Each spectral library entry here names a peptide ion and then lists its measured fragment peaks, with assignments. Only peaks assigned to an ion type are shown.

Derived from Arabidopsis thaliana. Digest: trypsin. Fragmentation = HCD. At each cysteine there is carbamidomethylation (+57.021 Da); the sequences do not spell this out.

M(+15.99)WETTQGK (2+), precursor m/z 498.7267
> mz[101.0709] = 36 <Imm-Q>
> mz[129.1018] = 100 <y1-H2O>
> mz[130.0857] = 43 <y1-NH3>
> mz[147.1125] = 39 <y1>
> mz[204.1339] = 69 <y2>
> mz[306.1273] = 84 <a2>
> mz[315.1675] = 45 <y3-NH3>
> mz[332.1939] = 26 <y3>
> mz[466.7275] = 49 <p-CH4SO^2>
> mz[534.2899] = 49 <y5>
> mz[645.3171] = 27 <y6-H2O>
> mz[663.3295] = 79 <y6>
> mz[849.4054] = 25 <y7>
P(correct): 99%

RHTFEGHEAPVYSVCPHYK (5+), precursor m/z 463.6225
> mz[310.1762] = 24 <y2>
> mz[332.1563] = 26 <b8^3>
> mz[433.2075] = 58 <b7^2>
> mz[447.2334] = 39 <y3>
> mz[497.7289] = 97 <b8^2>
> mz[533.2477] = 100 <b9^2>
> mz[544.2876] = 55 <y4>
> mz[671.3246] = 29 <b5>
> mz[704.3192] = 27 <y5>
> mz[728.3474] = 96 <b6>
> mz[890.4129] = 24 <y7>
> mz[1065.4879] = 24 <b9>
P(correct): 99%

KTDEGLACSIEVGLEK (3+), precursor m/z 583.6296
> mz[147.1126] = 23 <y1>
> mz[171.1136] = 14 <int GL>
> mz[173.1286] = 26 <int SI-CO>
> mz[201.1224] = 18 <int SI>
> mz[215.1385] = 10 <int IE-CO>
> mz[243.1317] = 13 <int IE>
> mz[258.1448] = 24 <y2-H2O>
> mz[276.1551] = 26 <y2>
> mz[286.1414] = 11 <int EVG>
> mz[371.2331] = 13 <y3-H2O>
> mz[389.2375] = 13 <y3>
> mz[399.2267] = 17 <int IEVG>
> mz[446.2617] = 69 <y4>
> mz[531.2426] = 26 <b5>
> mz[545.3293] = 59 <y5>
> mz[616.3278] = 15 <a6>
> mz[626.3145] = 11 <b6-H2O>
> mz[644.3262] = 84 <b6>
> mz[656.3617] = 38 <y6-H2O>
> mz[674.3724] = 100 <y6>
> mz[687.3683] = 13 <a7>
> mz[715.3624] = 55 <b7>
> mz[787.4532] = 46 <y7>
> mz[856.4802] = 10 <y8-H2O>
> mz[874.4897] = 55 <y8>
> mz[944.4145] = 18 <b9-H2O>
> mz[962.4258] = 26 <b9>
> mz[1034.5260] = 15 <y9>
P(correct): 99%